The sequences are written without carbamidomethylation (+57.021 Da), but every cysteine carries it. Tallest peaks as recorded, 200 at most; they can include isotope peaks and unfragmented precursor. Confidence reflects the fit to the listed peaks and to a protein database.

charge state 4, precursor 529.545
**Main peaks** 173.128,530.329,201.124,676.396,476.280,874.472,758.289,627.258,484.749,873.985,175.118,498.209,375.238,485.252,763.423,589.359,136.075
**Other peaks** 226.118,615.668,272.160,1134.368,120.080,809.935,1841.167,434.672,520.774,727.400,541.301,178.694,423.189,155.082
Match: SIAPGAFDRLPNLSSLTLSR (confident, 99%)
Intensity explained: 55% | Backbone bonds with an ion: 10 of 19 | Source protein: Platelet glycoprotein V (GP5, P40197) | Residues: 232-251 | Protein's organism: Homo sapiens | Order not fixed by the main ion series: S1-I2, G5-A6, F7-L13, L18-S19
Peak labels: y1 at 175.12, y3 at 375.24, y4 at 476.28, y5 at 589.36, y6 at 676.40, y7 at 763.42, y14(2+) at 809.94, y16(2+) at 873.99, b2 at 201.12, b3 at 272.16, y13-H2O(2+) at 727.40, a2 at 173.13, int PG at 155.08, int APG at 226.12, immonium F at 120.08

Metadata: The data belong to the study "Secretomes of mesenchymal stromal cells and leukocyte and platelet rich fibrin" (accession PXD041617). Source organism: Homo sapiens. Sample conditions: material: L-PRF conditioned medium; extract: conditioned medium, 3 kDa ultrafiltration. Protein cleavage by trypsin. Spectra were recorded on LTQ Orbitrap Elite using HCD fragmentation.